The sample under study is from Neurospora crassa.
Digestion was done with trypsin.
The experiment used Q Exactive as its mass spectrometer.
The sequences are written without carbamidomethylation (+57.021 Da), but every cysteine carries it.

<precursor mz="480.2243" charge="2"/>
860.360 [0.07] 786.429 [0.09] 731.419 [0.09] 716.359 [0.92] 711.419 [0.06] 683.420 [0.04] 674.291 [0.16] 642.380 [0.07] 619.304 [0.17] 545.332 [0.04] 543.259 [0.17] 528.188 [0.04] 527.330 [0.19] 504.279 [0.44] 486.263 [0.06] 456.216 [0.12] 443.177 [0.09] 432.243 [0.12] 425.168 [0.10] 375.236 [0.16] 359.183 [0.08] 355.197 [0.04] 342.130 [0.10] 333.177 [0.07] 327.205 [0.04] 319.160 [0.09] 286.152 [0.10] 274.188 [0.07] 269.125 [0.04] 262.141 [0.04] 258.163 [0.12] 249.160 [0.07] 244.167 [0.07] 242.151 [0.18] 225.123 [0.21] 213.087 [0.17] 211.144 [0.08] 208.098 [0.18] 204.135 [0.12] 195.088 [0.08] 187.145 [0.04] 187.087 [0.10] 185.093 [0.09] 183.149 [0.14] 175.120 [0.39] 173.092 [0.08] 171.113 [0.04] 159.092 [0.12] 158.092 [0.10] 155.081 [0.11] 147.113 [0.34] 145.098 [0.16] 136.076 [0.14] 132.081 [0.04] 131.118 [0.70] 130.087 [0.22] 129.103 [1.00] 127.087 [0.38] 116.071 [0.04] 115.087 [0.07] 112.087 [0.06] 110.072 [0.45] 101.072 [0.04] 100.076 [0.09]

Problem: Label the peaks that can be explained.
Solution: y(1) (147.113) | y(2) (262.141) | y(3) (319.160) | y(4) (456.216) | y(5) (543.259) | y(6) (674.291) | y(7) (860.360) | b(2) (286.152) | y(1)-H2O (129.103) | y(1)-NH3 (130.087) | a(2) (258.163) | immonium H (110.072) | immonium W (159.092)

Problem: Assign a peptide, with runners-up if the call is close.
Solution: VWMSHGDK [99%]

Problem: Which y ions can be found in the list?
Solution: y1, y2, y3, y4, y5, y6 and y7.